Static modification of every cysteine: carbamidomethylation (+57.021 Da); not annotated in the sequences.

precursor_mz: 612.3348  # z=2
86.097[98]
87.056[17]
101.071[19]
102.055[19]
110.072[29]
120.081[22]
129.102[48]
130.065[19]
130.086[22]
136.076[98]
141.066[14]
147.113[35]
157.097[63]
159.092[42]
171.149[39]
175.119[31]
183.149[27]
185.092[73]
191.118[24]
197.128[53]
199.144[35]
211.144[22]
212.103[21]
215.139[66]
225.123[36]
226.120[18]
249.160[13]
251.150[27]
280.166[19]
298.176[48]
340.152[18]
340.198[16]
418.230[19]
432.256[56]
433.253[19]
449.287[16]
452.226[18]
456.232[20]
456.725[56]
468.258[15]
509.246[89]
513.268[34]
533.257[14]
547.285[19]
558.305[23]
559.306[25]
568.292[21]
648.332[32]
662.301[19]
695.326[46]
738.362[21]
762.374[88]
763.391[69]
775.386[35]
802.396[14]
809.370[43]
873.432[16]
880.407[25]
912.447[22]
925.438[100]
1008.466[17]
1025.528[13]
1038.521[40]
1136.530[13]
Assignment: VVLHLEN(deam)AAEK
How sure: 98%
Modifications: deamidation on N7 | Elemental formula: C54H90N14O18 | Mass error: -0.6 ppm | Intensity explained: 25% | Bonds covered: 7 of 10 | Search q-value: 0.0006 | Protein match: Type IV secretion system putative lipoprotein virB7 (PBR_0329, D8DXY0) | Residues: 320-330 | Observed mass: 1222.655 Da | Order not fixed by the main ion series: A8-E10
Fragment assignments:
imm L/I	86.10
y8++	456.73
y1-H2O	129.10
a2	171.15
y1	147.11
b2	199.14
y7	775.39
y9++	513.27
imm H	110.07
y8	912.45
y1-NH3	130.09
y6	662.30
y4	418.23
imm E	102.06
b4	449.29
y5	533.26
y9	1025.53

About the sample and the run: Origin (species): Segatella baroniae B14. Sample details: strain: B14; material: cells; medium: M2-B. Proteins were cut into peptides with trypsin. Fragment spectra were generated by HCD and measured on Q Exactive HF.